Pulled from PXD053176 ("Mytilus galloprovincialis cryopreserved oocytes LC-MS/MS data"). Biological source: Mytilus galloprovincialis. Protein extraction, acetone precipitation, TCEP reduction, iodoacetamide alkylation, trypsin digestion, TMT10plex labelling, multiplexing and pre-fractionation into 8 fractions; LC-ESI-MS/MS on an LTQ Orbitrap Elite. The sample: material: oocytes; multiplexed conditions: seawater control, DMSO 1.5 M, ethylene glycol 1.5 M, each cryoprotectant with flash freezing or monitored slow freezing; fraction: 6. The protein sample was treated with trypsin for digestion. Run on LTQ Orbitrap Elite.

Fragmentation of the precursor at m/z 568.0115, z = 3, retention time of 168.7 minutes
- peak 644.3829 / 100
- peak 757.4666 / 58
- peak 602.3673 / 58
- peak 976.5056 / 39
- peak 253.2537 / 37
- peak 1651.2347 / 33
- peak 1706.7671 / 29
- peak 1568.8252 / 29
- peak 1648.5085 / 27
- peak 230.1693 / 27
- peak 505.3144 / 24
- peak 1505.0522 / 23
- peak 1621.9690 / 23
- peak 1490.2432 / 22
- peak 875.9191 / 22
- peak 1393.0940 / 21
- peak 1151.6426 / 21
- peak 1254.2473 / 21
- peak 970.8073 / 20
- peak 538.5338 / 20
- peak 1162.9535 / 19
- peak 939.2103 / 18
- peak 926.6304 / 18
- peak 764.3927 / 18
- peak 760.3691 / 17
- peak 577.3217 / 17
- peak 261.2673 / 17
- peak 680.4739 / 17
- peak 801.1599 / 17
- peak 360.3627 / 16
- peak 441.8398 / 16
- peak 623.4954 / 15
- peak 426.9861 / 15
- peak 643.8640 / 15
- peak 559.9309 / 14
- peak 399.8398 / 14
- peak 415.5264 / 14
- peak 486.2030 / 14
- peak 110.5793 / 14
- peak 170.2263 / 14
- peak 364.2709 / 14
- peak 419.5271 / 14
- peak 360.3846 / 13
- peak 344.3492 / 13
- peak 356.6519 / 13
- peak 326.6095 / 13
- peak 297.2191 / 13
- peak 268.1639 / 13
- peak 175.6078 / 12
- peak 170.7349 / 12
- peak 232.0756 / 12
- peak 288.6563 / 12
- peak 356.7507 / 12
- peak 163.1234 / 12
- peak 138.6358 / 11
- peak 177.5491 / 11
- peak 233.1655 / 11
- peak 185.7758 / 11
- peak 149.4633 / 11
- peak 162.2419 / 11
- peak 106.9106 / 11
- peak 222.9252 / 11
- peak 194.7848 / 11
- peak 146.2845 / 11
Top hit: (tmt)-SLVDLMVIPEK(tmt) (very likely, 90%)
Modified residues: a TMT 6/10/11-plex tag on the N-terminus and a TMT 6/10/11-plex tag on K11
Bonds covered: 4 of 10
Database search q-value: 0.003
Residues whose order the peaks leave open: S1-D4, M6-I8, E10-K11
Explained peaks: y_2 505.3144, y_3 602.3673, b_4 644.3829, b_5 757.4666, tag ion 230.1693